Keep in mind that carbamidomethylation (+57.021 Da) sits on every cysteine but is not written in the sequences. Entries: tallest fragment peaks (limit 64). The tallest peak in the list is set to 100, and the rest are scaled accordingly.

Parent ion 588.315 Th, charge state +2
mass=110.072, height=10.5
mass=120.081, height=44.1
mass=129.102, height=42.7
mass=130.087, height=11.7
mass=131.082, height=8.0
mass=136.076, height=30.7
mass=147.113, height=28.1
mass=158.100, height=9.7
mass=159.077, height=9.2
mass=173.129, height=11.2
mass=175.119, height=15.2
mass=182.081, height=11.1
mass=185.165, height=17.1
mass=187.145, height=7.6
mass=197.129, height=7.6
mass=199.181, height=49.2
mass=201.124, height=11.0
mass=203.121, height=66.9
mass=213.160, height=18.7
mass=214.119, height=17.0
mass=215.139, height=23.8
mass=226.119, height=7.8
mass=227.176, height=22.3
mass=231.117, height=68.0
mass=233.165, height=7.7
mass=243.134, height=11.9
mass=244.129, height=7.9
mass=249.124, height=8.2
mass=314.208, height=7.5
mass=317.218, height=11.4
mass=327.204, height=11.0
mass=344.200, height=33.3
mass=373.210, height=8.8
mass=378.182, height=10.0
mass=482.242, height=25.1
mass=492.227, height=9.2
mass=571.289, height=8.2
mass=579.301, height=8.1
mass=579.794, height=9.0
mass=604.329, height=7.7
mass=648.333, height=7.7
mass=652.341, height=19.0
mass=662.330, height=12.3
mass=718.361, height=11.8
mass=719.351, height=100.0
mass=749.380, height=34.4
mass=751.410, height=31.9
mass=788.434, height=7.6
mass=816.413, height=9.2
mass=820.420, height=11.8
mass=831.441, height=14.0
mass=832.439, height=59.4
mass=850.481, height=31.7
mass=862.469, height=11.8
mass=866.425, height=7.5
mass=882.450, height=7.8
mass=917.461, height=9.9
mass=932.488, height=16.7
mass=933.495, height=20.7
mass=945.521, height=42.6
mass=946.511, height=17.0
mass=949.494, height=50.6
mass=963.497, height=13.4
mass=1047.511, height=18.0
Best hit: KDTIFNYFK - strong
Calculated mass: 1174.6023 Da
Intensity explained: 20%
Bond coverage: 6 of 8
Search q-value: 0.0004
Order not fixed by the main ion series: N6-F8
Matched peaks: 147.113 y_1 | 571.289 y_4 | 718.361 y_5 | 831.441 y_6 | 932.488 y_7 | 1047.511 y_8 | 244.129 b_2 | 129.102 y_1-H2O | 130.087 y_1-NH3 | 226.119 b_2-H2O | 579.301 p-H2O++ | 579.794 p-NH3++ | 120.081 immonium F | 136.076 immonium Y

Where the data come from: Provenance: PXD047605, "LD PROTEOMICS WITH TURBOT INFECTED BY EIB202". Taxonomy: Scophthalmus maximus. Sample conditions: material: liver lipid droplets; time: 48 hours post-injection; treatment: PBS injection (control). Peptides were generated by digestion with trypsin. Instrument: Q Exactive HF, HCD.